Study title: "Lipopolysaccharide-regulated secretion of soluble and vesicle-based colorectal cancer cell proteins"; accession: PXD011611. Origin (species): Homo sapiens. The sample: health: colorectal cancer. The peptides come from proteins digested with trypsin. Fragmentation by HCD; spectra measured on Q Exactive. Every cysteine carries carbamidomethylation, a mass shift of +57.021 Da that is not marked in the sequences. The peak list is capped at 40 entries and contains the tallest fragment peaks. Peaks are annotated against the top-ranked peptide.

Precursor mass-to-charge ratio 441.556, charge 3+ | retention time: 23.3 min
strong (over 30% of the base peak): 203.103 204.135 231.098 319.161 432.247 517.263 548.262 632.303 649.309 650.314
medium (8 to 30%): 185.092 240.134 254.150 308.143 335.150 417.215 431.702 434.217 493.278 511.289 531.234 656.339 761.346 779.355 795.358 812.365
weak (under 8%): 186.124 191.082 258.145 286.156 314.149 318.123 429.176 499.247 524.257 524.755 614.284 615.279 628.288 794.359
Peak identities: 632.303: int. PGVYTN | 548.262: y4 | 649.309: y5 | 493.278: b5-H2O | 434.217: y3 | 335.150: y2 | 240.134: b2-H2O | 254.150: int. PGV | 511.289: b5 | 531.234: y4-NH3 | 656.339: b6-H2O | 812.365: y6 | 417.215: int. PGVY | 258.145: b2 | 318.123: y2-NH3 | 524.755: y9-H2O^2+ 13C | 794.359: y6-H2O | 524.257: y9-H2O^2+
Leading candidate: EKPGVYTNVCR
Probability correct: 99%
PTMs: only the fixed ones
Calculated mass: 1321.6449 Da
Share of listed intensity explained: 46%
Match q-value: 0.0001
Order not shown by the fragments: E1-K2, P3-V5, C10-R11